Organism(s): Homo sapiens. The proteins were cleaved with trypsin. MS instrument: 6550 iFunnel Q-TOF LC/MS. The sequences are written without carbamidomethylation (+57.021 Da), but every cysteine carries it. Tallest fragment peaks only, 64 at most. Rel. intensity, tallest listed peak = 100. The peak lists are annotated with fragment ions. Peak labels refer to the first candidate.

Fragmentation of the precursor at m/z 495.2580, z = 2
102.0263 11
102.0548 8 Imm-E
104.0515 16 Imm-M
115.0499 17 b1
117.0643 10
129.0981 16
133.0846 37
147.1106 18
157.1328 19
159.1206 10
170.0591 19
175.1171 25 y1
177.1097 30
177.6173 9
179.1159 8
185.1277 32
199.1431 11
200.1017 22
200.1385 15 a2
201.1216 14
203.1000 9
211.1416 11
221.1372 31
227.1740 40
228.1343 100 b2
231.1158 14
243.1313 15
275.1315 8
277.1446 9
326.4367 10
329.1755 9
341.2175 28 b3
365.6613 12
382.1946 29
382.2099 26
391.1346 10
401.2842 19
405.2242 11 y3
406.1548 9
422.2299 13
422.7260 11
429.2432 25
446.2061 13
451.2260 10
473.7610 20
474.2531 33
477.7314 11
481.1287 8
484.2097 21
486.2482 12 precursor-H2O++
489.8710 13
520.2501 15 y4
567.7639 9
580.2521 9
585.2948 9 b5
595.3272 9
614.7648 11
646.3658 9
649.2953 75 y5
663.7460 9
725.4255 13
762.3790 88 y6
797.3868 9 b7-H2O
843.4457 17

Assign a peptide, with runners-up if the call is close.
(+43.01)-AILEDMVR [highly likely, 85%]

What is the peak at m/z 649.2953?
m/z 649.2953, ion y5, the last 5 residues (EDMVR), charge 1+.

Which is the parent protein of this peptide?
Long-chain-fatty-acid--CoA ligase 1 (ACSL1, P33121), residues 633 to 640; it is shared, with other genes numbering 1.

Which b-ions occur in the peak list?
b1, b2, b3 and b5.

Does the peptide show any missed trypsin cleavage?
No missed sites.